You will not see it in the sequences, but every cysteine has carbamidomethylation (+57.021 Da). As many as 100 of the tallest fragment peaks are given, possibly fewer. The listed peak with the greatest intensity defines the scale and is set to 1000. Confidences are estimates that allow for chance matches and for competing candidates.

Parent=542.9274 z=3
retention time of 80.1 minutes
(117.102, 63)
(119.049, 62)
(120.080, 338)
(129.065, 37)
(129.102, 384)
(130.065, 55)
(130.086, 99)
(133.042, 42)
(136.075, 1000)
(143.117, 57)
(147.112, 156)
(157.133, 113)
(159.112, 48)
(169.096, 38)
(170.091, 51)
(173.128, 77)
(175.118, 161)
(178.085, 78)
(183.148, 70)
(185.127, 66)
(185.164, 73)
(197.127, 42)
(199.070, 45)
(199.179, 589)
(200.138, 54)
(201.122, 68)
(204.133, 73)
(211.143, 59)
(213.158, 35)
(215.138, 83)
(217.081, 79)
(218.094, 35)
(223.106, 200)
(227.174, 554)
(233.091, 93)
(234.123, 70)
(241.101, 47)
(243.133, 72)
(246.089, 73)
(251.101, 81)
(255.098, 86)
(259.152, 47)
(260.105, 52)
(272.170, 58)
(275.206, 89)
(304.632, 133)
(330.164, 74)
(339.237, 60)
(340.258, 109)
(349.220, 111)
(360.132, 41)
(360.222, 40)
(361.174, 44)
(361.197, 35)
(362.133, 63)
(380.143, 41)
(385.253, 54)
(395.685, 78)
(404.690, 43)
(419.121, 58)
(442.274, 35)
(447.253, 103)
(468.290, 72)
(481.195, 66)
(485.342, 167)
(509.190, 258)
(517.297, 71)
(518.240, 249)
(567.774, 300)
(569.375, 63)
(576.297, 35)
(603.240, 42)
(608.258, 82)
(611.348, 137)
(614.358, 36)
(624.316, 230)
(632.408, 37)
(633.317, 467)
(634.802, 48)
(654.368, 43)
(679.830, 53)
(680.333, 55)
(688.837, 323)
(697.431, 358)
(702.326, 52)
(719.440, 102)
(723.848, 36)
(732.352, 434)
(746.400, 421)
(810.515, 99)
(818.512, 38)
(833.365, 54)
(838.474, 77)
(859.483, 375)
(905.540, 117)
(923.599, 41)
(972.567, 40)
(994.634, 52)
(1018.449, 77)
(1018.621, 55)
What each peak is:
mz,ion
175.118,y1
361.197,y2
517.297,y3
259.152,y3++
518.240,y8++
567.774,y9++
624.316,y10++
688.837,y11++
732.352,y12++
251.101,b2
380.143,b3
702.326,y5-NH3
833.365,y6-NH3
1018.449,y8-NH3
679.830,y11-H2O++
233.091,b2-H2O
362.133,b3-H2O
223.106,a2
330.164,internal-SEL
136.075,imm. Y
680.333,y11-H2O++ 13C
Sequence: YSELVGQMSDRWR
Match probability: 0.99
Modified residues: none
Elemental formula: C70H107N21O22S
Error: -1.0 ppm
Bonds covered: 8 of 12
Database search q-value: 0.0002
Order not shown by the fragments: G6-D10
Probable co-eluting peptide: VCEEIAIIPSKPLR (3+), giving b2 260.105, y3 385.253, y6 697.431, y7 810.515, y8 923.599, y9 994.634

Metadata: The analysed material came from Sparus aurata. Recorded for this sample: material: skin mucus; treatment: hypoxia. Peptides were generated by digestion with trypsin. For these measurements the instrument was Q Exactive.